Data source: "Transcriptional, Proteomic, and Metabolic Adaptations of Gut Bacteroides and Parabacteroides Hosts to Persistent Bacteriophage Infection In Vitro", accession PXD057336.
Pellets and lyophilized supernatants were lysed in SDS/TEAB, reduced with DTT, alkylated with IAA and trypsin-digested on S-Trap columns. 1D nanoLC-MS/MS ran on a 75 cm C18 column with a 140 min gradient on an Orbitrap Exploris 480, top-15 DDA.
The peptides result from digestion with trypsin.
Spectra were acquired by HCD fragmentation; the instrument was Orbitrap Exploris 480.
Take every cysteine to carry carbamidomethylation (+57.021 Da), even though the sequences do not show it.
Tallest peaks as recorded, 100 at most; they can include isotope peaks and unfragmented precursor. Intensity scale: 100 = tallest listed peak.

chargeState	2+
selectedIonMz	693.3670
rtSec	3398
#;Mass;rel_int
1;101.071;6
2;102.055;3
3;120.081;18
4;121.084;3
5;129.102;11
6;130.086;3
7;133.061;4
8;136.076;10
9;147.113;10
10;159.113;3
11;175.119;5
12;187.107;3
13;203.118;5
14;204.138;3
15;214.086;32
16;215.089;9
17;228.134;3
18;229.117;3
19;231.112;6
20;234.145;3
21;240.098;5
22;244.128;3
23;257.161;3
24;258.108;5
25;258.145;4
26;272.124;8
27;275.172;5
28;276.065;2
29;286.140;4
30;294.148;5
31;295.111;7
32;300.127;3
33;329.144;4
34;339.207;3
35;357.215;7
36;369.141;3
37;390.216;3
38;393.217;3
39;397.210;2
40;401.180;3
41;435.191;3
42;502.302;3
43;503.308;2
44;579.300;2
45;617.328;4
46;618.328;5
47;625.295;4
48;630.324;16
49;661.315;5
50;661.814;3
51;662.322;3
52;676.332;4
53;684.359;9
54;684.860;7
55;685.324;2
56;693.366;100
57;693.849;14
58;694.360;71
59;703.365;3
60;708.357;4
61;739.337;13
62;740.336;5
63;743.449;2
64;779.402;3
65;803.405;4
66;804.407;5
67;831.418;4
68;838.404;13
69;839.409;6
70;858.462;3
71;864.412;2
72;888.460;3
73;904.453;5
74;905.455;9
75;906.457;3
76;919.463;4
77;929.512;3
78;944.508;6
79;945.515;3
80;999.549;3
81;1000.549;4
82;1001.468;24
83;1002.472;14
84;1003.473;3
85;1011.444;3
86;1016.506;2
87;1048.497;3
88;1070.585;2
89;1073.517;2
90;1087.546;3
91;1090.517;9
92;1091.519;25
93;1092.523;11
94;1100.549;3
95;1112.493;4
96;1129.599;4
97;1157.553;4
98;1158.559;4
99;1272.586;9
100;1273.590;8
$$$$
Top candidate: QEAILQADAVAEK [very likely]
Modified residues: none
Chemical formula: C59H100N16O22
Monoisotopic mass: 1384.7198 Da
Matched intensity: 25%
Backbone bonds with an ion: 6 of 12
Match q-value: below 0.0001
Peak identities: p(2+) (693.37), y1-H2O (129.10), y1 (147.11), p-H2O(2+) (684.36), p-H2O(2+) M+1 (684.86), y9 (944.51), a1 (101.07), b2-H2O (240.10), b2 (258.11), y8 (831.42), y2-H2O (258.15), b3 (329.14), y1-NH3 (130.09), y7 (703.37), y9 M+1 (945.52), imm(E) (102.06)
Likely interfering peptide: IDGVYVNSEYAR, 2+, precursor 693.34. Ions: y1 (175.12), b2 (229.12), b3 (286.14), y5 (625.30), y6 (739.34), y7 (838.40), y8 (1001.47), y10 (1157.55), y11 (1272.59)